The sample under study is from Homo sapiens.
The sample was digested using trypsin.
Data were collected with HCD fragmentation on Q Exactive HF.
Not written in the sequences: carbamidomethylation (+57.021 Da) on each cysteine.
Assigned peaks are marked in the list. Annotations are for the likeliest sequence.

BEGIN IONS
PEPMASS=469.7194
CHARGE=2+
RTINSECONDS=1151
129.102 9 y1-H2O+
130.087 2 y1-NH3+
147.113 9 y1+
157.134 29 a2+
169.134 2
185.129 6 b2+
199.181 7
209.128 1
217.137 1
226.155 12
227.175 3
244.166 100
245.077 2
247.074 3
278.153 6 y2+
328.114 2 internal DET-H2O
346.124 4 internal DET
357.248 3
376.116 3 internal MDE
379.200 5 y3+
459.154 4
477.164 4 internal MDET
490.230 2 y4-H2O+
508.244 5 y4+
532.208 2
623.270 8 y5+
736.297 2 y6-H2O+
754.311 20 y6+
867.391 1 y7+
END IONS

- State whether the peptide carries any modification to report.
  No, none to report.

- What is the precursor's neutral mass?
  Multiplying (m/z − 1.00728) by 2 gives a neutral mass of 937.424 Da.

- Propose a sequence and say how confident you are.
  ALMDETMK (0.99)

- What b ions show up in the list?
  b2.

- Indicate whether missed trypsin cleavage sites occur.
  Count: 0.

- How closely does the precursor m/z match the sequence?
  The mass error is -0.7 ppm, as the calculated m/z is 469.7197.

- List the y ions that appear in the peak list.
  y1, y2, y3, y4, y5, y6 and y7.